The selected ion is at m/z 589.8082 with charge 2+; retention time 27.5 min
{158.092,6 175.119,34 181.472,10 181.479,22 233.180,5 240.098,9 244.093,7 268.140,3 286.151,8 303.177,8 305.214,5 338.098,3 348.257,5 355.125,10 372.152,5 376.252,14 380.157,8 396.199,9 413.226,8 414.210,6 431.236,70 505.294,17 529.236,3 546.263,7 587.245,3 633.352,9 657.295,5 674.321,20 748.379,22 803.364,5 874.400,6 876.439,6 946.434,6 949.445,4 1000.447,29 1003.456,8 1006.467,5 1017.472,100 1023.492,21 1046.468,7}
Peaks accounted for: {"175.119": "y1 +R", "303.177": "y2 +Q", "431.236": "y3 +Q", "546.263": "y4 +D", "674.321": "y5 +Q", "803.364": "y6 +E", "376.252": "b1 +(tmtpro)-A", "505.294": "b2 +E", "633.352": "b3 +Q", "748.379": "b4 +D", "876.439": "b5 +Q", "158.092": "y1-NH3", "286.151": "y2-NH3", "413.226": "y3-H2O", "414.210": "y3-NH3", "529.236": "y4-NH3", "657.295": "y5-NH3", "348.257": "a1", "244.093": "internal QD", "372.152": "internal QDQ", "305.214": "whole tag"}
Likeliest peptide: (tmtpro)-AEQDQQR
Probability: 99%
Cleavages seen: 6 of 6
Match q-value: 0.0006

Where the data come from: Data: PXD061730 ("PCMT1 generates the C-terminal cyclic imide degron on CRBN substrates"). Species listed for the study: Homo sapiens and Mus musculus. For digestion, trypsin was used. Fragmentation by HCD; spectra measured on Orbitrap Eclipse.